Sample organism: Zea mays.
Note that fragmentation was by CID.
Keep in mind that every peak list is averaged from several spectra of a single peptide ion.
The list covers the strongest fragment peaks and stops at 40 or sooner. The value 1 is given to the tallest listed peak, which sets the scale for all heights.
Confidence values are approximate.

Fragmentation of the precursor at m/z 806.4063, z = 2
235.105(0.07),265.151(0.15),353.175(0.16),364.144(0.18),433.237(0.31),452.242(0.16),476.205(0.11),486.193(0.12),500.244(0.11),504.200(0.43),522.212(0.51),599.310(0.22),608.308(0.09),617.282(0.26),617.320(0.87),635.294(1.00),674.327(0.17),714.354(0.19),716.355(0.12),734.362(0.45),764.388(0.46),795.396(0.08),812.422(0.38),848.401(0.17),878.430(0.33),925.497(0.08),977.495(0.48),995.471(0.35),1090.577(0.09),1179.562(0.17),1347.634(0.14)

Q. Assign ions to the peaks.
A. 265.151 = y2 | 433.237 = y4 | 617.320 = y6 | 764.388 = y7 | 878.430 = y8 | 977.495 = y9 | 1090.577 = y10 | 235.105 = b2 | 364.144 = b3 | 522.212 = b5 | 635.294 = b6 | 734.362 = b7 | 848.401 = b8 | 995.471 = b9 | 1179.562 = b11 | 1347.634 = b13 | 599.310 = y6-H2O | 504.200 = b5-H2O | 617.282 = b6-H2O | 716.355 = b7-H2O | 353.175 = PSPA internal | 452.242 = PSPAV internal

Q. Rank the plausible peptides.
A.
1. SFESAIVNFPSPAVF	secure

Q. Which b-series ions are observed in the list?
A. b2, b3, b5, b6, b7, b8, b9, b11 and b13.

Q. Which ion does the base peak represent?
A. m/z 635.294 is labelled b6, which refers to the first 6 residues (SFESAI), charge 1+.

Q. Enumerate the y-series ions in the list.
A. y2, y4, y6, y7, y8, y9 and y10.